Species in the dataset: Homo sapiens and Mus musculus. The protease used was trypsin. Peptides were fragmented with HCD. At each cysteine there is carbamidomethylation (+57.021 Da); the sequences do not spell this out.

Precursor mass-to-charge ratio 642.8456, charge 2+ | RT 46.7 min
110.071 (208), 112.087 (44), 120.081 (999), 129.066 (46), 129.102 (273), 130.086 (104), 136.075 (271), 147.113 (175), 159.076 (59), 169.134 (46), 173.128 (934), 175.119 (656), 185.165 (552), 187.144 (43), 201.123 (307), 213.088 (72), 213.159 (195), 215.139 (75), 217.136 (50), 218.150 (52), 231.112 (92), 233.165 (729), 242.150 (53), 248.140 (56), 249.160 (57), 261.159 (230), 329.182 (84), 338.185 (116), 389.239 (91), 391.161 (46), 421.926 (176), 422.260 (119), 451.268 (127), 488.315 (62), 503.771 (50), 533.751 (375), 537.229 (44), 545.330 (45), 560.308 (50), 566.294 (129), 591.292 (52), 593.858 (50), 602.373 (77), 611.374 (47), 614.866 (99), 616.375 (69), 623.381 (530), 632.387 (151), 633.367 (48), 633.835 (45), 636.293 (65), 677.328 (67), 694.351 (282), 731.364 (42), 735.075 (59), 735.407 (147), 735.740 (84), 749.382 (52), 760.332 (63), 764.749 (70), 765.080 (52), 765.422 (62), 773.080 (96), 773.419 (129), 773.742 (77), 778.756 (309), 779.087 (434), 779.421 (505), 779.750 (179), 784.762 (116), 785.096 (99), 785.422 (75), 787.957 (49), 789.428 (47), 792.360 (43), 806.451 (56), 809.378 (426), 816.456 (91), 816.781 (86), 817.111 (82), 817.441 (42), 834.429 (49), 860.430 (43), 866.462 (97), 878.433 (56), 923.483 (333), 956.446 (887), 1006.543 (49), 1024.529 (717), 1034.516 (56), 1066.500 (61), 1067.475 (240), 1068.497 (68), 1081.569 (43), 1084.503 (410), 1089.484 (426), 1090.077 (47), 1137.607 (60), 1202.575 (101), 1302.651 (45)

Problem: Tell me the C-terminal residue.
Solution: The residue is lysine (K).

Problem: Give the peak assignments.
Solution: 147.11 is y1 +K; 389.24 is y3 +LE; 779.42 is y6 +YQV; 866.46 is y7 +S; 923.48 is y8 +G; 1024.53 is y9 +T; 1137.61 is y10 +L; 261.16 is b2 +FL; 129.10 is y1-H2O; 130.09 is y1-NH3; 560.31 is y10-H2O^2+; 878.43 is b8-H2O; 233.17 is a2; 633.84 is parent-H2O^2+; 120.08 is immonium F; 136.08 is immonium Y

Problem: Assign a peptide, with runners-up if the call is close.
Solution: FLTGSYQVLEK
P(correct): 0.99
Looks chimeric with: SLQFDQDIYR, charge 2, m/z 642.81; its peaks: 175.12 is y1; 201.12 is b2; 329.18 is b3; 451.27 is y3; 566.29 is y4; 694.35 is y5; 809.38 is y6; 956.45 is y7; 1084.50 is y8